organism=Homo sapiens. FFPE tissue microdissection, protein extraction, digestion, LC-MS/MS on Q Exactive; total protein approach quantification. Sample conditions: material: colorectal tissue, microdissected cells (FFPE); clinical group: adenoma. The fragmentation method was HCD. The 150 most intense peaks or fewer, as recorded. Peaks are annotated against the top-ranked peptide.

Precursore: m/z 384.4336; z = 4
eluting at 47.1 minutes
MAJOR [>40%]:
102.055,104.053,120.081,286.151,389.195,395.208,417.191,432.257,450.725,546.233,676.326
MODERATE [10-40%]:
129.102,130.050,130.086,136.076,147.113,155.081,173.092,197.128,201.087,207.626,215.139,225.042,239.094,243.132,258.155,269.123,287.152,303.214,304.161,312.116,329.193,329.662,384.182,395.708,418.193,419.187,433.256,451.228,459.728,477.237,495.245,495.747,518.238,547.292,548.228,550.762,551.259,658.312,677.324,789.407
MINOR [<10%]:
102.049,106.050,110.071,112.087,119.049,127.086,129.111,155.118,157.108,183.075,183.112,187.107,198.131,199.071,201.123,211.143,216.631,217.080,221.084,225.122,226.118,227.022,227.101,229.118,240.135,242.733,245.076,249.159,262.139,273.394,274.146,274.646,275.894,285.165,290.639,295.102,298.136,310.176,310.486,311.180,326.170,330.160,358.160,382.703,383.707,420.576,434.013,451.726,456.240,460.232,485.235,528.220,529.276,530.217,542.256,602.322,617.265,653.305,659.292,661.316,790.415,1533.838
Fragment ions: {"147.11": "y1 +K", "303.21": "y2 +R", "432.26": "y3 +E", "216.63": "y3++", "274.15": "y4++ +D", "676.33": "y5 +E", "789.41": "y6 +L", "395.21": "y6++", "459.73": "y7++ +E", "495.25": "y8++ +A", "286.15": "b2 +RE", "417.19": "b3 +M", "546.23": "b4 +E", "617.27": "b5 +A", "129.10": "y1-H2O", "130.09": "y1-NH3", "207.63": "y3-H2O++", "529.28": "y4-H2O", "658.31": "y5-H2O", "659.29": "y5-NH3", "329.66": "y5-H2O++", "450.73": "y7-H2O++", "550.76": "y9-H2O++", "551.26": "y9-NH3++", "269.12": "b2-NH3", "528.22": "b4-H2O", "258.16": "a2", "389.20": "a3", "518.24": "a4", "173.09": "EA-CO internal", "183.08": "EA-H2O internal", "201.09": "EA internal", "215.14": "EL-CO internal", "217.08": "ED-CO internal", "225.12": "EL-H2O internal", "243.13": "EL internal", "245.08": "ED internal", "358.16": "LED internal", "530.22": "EDER internal", "102.06": "imm E", "104.05": "imm M", "112.09": "imm R-NH3", "287.15": "b2 iso1", "330.16": "y5-H2O++ iso1", "395.71": "y6++ iso1", "418.19": "b3 iso1", "451.23": "y7-H2O++ iso1", "451.73": "y7-H2O++ iso2", "460.23": "y7++ iso1", "495.75": "y8++ iso1", "677.32": "y5 iso1", "790.42": "y6 iso1"}
Match: REMEAELEDERK (prob. 99%)
Modifications: none
Chemical formula: C61H103N19O25S
Calculated monoisotopic mass: 1533.7093 Da
Precursor error: -2.6 ppm
Explained intensity: 70%
Source protein: Myosin-9 (MYH9, P35579)
Location: 1592-1603
Organism: Homo sapiens
Stretches of unproven order: R1-E2